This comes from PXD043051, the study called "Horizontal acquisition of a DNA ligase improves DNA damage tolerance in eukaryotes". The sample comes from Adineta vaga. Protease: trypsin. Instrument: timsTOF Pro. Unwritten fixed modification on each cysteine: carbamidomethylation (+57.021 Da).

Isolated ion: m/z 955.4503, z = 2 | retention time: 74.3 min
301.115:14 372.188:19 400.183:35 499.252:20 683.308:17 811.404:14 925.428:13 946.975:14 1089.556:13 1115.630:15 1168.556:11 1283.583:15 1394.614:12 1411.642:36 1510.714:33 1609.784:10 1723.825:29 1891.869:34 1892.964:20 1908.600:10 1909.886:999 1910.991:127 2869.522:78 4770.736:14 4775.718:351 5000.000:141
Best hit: ADNVVQDEIDKFEEMK
How sure: 90%
Chemical formula: C81H128N20O31S; Theoretical neutral mass: 1908.8775 Da; Mass error: +4.5 ppm; Share of listed intensity explained: 60%; Cleavages seen: 8 of 15; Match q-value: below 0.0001; Measured neutral mass: 1908.886 Da
Annotation:
683.31 y5
811.40 y6
1168.56 y9
1283.58 y10
1411.64 y11
1510.71 y12
1609.78 y13
1723.83 y14
301.12 b3
400.18 b4
499.25 b5
1394.61 y11-NH3
372.19 a4
1909.89 p